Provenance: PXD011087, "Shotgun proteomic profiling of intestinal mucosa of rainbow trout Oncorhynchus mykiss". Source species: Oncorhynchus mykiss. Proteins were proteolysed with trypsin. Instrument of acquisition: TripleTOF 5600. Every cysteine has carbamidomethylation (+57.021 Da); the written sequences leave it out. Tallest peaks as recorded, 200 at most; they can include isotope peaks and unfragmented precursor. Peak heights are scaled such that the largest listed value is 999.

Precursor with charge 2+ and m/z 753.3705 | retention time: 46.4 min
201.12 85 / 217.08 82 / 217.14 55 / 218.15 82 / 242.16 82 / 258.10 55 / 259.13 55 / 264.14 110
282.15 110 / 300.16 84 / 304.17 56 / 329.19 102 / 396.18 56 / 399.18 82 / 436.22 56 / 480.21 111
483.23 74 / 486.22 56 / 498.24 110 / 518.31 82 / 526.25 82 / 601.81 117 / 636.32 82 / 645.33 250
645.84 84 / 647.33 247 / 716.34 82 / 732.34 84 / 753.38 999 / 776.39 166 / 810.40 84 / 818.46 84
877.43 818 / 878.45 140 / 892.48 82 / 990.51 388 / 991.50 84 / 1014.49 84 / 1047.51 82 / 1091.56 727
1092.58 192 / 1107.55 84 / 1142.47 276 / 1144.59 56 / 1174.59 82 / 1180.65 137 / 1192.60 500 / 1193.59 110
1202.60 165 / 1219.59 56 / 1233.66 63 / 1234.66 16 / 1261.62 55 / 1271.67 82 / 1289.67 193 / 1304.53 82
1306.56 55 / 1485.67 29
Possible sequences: {"TDPTTLTEEEITR": "secure"}
Modified residues: none | Formula: C62H104N16O27 | Precursor error: +0.5 ppm | Intensity explained: 46% | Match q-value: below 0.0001 | Measured neutral mass: 1504.726 Da
Fragment matches: 217.08 (b(2)) | 259.13 (y(2)-NH3) | 282.15 (internal-PTT-H2O) | 300.16 (internal-PTT) | 636.32 (y(11)-H2O++) | 645.33 (y(11)++) | 647.33 (y(5)) | 776.39 (y(6)) | 877.43 (y(7)) | 990.51 (y(8)) | 1091.56 (y(9)) | 1174.59 (y(10)-H2O) | 1192.60 (y(10)) | 1193.59 (y(10) 13C) | 1271.67 (y(11)-H2O) | 1289.67 (y(11))